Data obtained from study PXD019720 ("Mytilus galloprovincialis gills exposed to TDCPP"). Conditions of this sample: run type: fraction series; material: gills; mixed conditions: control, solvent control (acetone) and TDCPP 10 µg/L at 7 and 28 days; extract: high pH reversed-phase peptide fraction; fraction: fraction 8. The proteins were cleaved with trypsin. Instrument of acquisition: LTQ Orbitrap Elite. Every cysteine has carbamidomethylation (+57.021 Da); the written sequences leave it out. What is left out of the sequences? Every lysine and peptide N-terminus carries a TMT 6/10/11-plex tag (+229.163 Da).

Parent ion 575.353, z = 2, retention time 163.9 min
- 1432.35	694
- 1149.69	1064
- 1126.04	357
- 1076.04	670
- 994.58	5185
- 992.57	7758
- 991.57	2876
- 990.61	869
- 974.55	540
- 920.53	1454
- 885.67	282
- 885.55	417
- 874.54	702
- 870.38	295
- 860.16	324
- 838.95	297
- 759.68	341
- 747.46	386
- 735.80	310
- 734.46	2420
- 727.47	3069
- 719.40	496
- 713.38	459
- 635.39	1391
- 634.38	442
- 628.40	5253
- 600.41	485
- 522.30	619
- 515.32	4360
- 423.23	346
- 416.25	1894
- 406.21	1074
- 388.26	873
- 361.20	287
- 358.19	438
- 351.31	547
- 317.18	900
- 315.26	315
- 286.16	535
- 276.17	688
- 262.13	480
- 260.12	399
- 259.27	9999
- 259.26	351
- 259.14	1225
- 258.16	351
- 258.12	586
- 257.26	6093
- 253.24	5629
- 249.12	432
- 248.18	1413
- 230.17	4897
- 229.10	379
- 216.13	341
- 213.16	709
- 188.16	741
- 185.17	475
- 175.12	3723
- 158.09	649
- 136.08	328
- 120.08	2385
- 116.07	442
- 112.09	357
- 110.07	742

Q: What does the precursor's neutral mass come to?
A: 1148.691 Da, found by subtracting 1.00728 from the m/z and multiplying the difference by 2.

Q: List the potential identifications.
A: WVIVFTR - 99%

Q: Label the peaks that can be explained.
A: y1 at 175.12 | y2 at 276.17 | y3 at 423.23 | y4 at 522.30 | y5 at 635.39 | y6 at 734.46 | b1 at 416.25 | b2 at 515.32 | b3 at 628.40 | b4 at 727.47 | b5 at 874.54 | y1-NH3 at 158.09 | y2-H2O at 258.16 | y2-NH3 at 259.14 | y3-NH3 at 406.21 | a1 at 388.26 | a3 at 600.41 | precursor at 1149.69 | R-NH3 immonium at 112.09 | F immonium at 120.08 | tag ion at 230.17

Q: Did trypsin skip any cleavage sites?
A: No, none.

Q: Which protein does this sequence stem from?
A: Aubergine (MGAL_10B073040, A0A8B6G8F3), residues 506 to 512; number of other genes with the same peptide: 2.

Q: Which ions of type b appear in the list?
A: b1, b2, b3, b4 and b5.

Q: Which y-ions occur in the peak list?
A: y1, y2, y3, y4, y5 and y6.